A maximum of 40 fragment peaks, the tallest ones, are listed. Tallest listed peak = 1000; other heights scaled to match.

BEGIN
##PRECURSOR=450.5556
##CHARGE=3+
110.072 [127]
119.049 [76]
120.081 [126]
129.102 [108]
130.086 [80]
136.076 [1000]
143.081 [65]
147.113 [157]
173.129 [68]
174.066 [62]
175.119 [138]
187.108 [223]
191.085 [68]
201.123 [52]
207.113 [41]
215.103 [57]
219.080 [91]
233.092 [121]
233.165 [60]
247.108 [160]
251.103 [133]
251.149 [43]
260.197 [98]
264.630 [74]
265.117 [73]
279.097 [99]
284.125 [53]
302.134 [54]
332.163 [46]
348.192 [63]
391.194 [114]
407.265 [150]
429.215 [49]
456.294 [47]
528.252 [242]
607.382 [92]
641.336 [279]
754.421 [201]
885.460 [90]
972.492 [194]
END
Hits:
1. YDVSMLLHSER (99%)
Modifications: none; Molecular formula: C58H92N16O19S; Monoisotopic mass: 1348.6445 Da; Bonds covered: 8 of 10; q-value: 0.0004; Residues whose order the peaks leave open: Y1-D2, S9-E10
Annotated peaks: y1 +R at 175.119; y3 +SE at 391.194; y4 +H at 528.252; y4 2+ at 264.630; y5 +L at 641.336; y6 +L at 754.421; y7 +M at 885.460; y8 +S at 972.492; b2 +YD at 279.097; a2 at 251.103; int VS at 187.108; int SM-CO at 191.085; int DV at 215.103; int SM at 219.080; int LH at 251.149; int DVS-H2O at 284.125; int DVS at 302.134; int SML at 332.163; immonium H at 110.072; immonium Y at 136.076

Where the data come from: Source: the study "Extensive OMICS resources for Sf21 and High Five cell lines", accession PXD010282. The study covers Spodoptera frugiperda and Trichoplusia ni. The sample: strain: Sf21; material: cells; extract: tryptic peptides, high pH reversed-phase prefractionated; method: MaxQuant Andromeda peak list, HCD FTMS. Protease used: trypsin. Where isotope peaks gave a fragment's charge, it was converted to its singly charged m/z.